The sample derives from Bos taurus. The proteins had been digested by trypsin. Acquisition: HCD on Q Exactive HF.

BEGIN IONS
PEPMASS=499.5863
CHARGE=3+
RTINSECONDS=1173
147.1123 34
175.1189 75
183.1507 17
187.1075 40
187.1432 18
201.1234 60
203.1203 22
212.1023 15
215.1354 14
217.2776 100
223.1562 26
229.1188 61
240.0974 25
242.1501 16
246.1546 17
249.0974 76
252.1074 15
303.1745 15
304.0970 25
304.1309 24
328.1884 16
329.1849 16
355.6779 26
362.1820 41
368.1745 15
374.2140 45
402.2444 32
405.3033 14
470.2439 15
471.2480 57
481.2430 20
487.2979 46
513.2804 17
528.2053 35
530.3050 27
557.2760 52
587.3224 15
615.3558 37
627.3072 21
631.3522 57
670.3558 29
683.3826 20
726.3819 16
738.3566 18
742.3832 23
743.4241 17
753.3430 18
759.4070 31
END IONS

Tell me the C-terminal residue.
That is arginine (R).

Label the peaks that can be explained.
175.1189 (y1); 303.1745 (y2); 402.2444 (y3); 530.3050 (y4); 631.3522 (y5); 759.4070 (y6); 368.1745 (b3); 528.2053 (b4); 513.2804 (y4-NH3); 742.3832 (y6-NH3); 304.1309 (b5-H2O²⁺); 203.1203 (a2)

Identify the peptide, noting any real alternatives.
MVHC[Carbamidomethyl]PIQTQVQR
P(correct): 99%
Alternative assignments: nothing close

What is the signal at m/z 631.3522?
m/z 631.3522 is labelled y5, which refers to the last 5 residues (TQVQR), charge 1+.

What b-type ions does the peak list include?
b3 and b4.

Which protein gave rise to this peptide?
Retinoic acid receptor responder protein 2 (RARRES2, Q29RS5), residues 114 to 125.

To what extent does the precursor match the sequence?
By calculation the m/z is 499.5869, which means an error of -1.1 ppm.